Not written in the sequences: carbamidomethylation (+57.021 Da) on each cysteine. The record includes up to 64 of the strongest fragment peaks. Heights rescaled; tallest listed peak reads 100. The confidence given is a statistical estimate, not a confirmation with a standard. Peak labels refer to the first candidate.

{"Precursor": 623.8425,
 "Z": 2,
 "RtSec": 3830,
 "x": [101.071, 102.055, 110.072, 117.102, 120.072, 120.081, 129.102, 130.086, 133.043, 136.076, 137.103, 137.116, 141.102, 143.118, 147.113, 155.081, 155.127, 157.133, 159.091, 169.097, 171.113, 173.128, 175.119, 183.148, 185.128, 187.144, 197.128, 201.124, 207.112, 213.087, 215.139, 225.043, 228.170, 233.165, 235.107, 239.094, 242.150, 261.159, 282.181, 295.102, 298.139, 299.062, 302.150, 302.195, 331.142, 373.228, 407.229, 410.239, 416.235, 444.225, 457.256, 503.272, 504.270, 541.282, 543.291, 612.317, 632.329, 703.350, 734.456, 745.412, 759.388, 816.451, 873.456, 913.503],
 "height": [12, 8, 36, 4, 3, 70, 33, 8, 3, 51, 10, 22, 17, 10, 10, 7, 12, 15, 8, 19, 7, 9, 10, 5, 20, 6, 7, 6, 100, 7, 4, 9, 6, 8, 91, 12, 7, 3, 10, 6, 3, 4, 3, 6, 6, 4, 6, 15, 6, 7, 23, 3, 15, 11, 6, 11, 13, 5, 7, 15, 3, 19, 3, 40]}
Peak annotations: 155.127 y_1 +K[Label:13C(6)15N(2)]; 302.195 y_2 +F; 373.228 y_3 +A; 504.270 y_4 +M; 632.329 y_5 +Q; 745.412 y_6 +L; 816.451 y_7 +A; 913.503 y_8 +P; 457.256 y_8²⁺; 235.107 b_2 +AY; 137.116 y_1-H2O; 207.112 a_2; 141.102 internal PA-CO; 157.133 internal AL-CO; 169.097 internal PA; 185.128 internal AL; 197.128 internal VP; 242.150 internal LQ; 282.181 internal PAL; 331.142 internal QMA; 410.239 internal PALQ; 444.225 internal ALQM; 541.282 internal PALQM; 612.317 internal PALQMA; 101.071 immonium Q; 120.081 immonium F; 136.076 immonium Y
Putative peptide: AYVPALQMAFK[Label:13C(6)15N(2)], confident
Modifications: a heavy SILAC label on K11
Theoretical neutral mass: 1245.6671 Da
Share of listed intensity explained: 69%
Bond coverage: 9 of 10
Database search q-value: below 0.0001
Protein match: DNA-dependent protein kinase catalytic subunit (PRKDC, P78527)
Protein positions: 747-757
Precursor neutral mass: 1245.670 Da

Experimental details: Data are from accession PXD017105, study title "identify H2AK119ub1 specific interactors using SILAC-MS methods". Biological source: Homo sapiens. Sample details: strain: HEK293T; material: nuclear extract pull-down; extract: mononucleosome pull-down, in-gel digest; bait: H2AK119ub1 mononucleosome and unmodified H2A mononucleosome mixed. For digestion, trypsin was used. Peptides were fragmented with HCD and the spectra were recorded on Q Exactive.